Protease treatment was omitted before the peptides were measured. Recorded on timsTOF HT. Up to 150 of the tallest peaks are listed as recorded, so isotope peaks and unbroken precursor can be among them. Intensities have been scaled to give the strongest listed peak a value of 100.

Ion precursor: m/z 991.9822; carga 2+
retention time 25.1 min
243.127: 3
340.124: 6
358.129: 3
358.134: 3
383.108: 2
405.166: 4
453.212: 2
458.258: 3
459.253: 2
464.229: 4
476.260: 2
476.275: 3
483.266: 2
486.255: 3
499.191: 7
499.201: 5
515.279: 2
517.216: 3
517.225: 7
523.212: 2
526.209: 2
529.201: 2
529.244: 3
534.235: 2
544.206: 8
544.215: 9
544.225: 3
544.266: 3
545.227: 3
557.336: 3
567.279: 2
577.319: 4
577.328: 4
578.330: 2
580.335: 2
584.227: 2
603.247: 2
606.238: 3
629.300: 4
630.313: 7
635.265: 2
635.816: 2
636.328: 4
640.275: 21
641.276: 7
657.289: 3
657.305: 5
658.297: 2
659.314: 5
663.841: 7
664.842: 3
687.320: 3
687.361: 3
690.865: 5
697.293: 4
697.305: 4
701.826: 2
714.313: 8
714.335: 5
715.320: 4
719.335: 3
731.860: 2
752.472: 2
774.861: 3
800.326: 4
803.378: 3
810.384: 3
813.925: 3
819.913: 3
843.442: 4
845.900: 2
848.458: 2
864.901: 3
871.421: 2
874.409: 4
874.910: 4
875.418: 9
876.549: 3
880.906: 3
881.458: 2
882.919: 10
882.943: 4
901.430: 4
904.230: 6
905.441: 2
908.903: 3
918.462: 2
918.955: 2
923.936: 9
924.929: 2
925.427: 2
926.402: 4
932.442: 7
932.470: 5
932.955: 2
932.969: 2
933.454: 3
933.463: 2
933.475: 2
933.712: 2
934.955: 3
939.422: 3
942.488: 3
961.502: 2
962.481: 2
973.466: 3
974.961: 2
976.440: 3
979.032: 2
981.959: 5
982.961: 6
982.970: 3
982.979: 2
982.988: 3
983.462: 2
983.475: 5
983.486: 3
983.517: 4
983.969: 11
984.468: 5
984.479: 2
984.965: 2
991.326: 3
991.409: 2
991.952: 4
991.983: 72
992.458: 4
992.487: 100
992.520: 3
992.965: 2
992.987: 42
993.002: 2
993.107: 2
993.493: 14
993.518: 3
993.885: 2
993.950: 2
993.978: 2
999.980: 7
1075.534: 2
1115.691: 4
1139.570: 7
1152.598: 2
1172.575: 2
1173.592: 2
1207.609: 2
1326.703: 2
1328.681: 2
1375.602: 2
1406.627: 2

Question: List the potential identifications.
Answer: QNDWIGPPNNNGVTKEVT (near certain, 99%)

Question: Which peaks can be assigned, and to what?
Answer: 340.12 [b(3)-H2O], 358.13 [b(3)], 458.26 [y(4)-H2O], 459.25 [y(4)-NH3], 476.28 [y(4)], 526.21 [b(4)-H2O], 529.24 [int. NDWI], 544.22 [b(4)], 577.32 [y(5)], 629.30 [a(5)], 640.28 [b(5)-NH3], 641.28 [b(5)-NH3 iso1], 657.31 [b(5)], 663.84 [y(13)(2+)], 697.29 [b(6)-NH3], 714.31 [b(6)], 715.32 [b(6) iso1], 874.41 [b(16)-NH3(2+)], 874.91 [b(16)-NH3(2+) iso1], 882.92 [b(16)(2+)], 923.94 [b(17)-NH3(2+)], 932.44 [b(17)(2+)], 961.50 [y(9)], 982.98 [parent-H2O(2+)], 983.48 [parent-NH3(2+)], 983.97 [parent-NH3(2+) iso1], 984.47 [parent-NH3(2+) iso2], 984.48 [parent-NH3(2+) iso2], 984.97 [parent-NH3(2+) iso3], 991.98 [parent(2+)], 992.49 [parent(2+) iso1], 992.99 [parent(2+) iso2], 993.49 [parent(2+) iso3], 1075.53 [y(10)], 1172.58 [y(11)], 1406.63 [b(13)]

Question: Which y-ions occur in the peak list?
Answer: y4, y5, y9, y10, y11 and y13.

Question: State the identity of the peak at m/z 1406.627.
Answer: At m/z 1406.627 the ion is b(13), which denotes the first 13 residues (QNDWIGPPNNNGV), charge 1+.

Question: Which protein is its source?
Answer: Pancreatic alpha-amylase 2a5 (Amy2a5, P00688), residues 366 to 383 (not unique: other genes encoding it, 3).

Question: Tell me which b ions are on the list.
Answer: b3, b4, b5, b6, b13, b16 and b17.